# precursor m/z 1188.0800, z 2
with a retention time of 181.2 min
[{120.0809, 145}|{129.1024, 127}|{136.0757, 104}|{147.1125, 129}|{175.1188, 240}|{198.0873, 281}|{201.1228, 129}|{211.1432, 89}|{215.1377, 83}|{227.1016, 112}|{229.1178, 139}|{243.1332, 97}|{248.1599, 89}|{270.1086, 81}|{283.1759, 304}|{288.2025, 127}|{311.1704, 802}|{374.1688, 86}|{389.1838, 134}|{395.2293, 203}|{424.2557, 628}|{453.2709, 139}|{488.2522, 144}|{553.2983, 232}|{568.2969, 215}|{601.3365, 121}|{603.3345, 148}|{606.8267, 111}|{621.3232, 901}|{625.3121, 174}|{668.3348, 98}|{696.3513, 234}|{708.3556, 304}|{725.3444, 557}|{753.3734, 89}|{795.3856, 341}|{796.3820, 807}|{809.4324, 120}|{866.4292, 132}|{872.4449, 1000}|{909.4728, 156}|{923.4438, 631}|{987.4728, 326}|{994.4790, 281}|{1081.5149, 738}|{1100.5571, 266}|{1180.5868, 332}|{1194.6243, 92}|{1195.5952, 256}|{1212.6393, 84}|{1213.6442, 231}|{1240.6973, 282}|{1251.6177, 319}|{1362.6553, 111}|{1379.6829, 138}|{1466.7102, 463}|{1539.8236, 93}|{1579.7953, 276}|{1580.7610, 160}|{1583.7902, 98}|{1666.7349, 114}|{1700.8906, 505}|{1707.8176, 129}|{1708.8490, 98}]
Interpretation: (+43.01)-GPLLEDGALSQAVSAGASSPEFTK [99%]
Theoretical neutral mass: 2374.1652 Da; Bond coverage: 20 of 23; Source protein: Protein FAM98A (FAM98A, Q8NCA5); Residues: 21-44; Organism: Homo sapiens; Measured neutral mass: 2374.145 Da; Stretches of unproven order: G1-P2, D6-G7, P20-E21
Annotated peaks: Imm-F at 120.0809; y(1)-H2O at 129.1024; y(1) at 147.1125; b(2) at 198.0873; LS internal at 201.1228; PL internal at 211.1432; LE-CO internal at 215.1377; PE internal at 227.1016; LE internal at 243.1332; y(2) at 248.1599; a(3) at 283.1759; b(3) at 311.1704; PEF internal at 374.1688; y(3) at 395.2293; b(4) at 424.2557; PLLE internal at 453.2709; b(5) at 553.2983; PLLED internal at 568.2969; y(5) at 621.3232; y(6) at 708.3556; b(7) at 725.3444; y(7) at 795.3856; b(8) at 796.3820; y(8) at 866.4292; b(9) at 909.4728; y(9) at 923.4438; y(10) at 994.4790; y(11) at 1081.5149; y(12) at 1180.5868; b(12) at 1195.5952; y(13) at 1251.6177; y(14)-NH3 at 1362.6553; y(14) at 1379.6829; y(15) at 1466.7102; y(16) at 1579.7953

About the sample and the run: The sample originates from Homo sapiens. Sample conditions: run type: fraction series; strain: HEK293; material: cells; dose: 250 µg peptide; fraction: 01. enzyme=trypsin. Acquired with HCD fragmentation.